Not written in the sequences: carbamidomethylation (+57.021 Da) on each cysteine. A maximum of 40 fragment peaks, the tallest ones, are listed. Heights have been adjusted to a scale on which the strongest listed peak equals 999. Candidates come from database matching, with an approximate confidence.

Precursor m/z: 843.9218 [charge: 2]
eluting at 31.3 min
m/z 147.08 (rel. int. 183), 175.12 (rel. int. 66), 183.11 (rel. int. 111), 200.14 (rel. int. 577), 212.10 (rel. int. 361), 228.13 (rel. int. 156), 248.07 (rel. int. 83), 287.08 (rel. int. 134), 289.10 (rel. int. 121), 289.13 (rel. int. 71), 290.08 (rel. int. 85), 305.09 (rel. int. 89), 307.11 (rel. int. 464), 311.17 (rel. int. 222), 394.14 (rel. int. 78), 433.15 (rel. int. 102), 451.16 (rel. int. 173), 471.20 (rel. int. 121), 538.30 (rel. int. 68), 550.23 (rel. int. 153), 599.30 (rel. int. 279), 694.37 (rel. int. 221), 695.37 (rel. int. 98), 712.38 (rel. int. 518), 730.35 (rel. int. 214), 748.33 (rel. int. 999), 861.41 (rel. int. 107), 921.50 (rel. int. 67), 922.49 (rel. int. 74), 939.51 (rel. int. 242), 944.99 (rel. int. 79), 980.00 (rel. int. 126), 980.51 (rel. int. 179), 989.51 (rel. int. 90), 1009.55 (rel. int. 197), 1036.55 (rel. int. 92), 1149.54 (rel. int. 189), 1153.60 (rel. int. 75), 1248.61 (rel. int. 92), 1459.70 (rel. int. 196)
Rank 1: NLPNVCKIPTVGSCQ (almost certain)
Elemental formula: C70H119N21O23S2
Precursor error: +3.6 ppm
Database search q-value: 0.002
Source protein: 2S seed storage protein 5 (SESA5, Q9FH31)
Cleavage: one end was not made by the enzyme
Stretches of unproven order: N1-L2, P3-N4, P9-T10
Fragment matches: y1 = 147.08, a2 = 200.14, PN internal = 212.10, b2 = 228.13, SC internal = 248.07, GSC-H2O internal = 287.08, y2-H2O = 289.10, CK internal = 289.13, y2-NH3 = 290.08, GSC internal = 305.09, y2 = 307.11, PNV internal = 311.17, y3 = 394.14, y4-H2O = 433.15, y4 = 451.16, PNVC internal = 471.20, b5 = 538.30, y5 = 550.23, PNVCK internal = 599.30, PNVCKI internal = 712.38, y13^2 = 730.35, y7 = 748.33, y8 = 861.41, b8-H2O = 921.50, b8-NH3 = 922.49, b8 = 939.51, y9 = 989.51, y10 = 1149.54, y11 = 1248.61, y13 = 1459.70

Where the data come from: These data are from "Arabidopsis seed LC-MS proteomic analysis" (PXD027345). The analysed material came from Arabidopsis thaliana. Experimental condition: strain: Columbia-0; material: germinating seeds; genotype: wild type; extract: total protein, chloroform/methanol precipitation, tryptic digest. Digestion enzyme: trypsin. Run on Q Exactive HF, fragmented with HCD.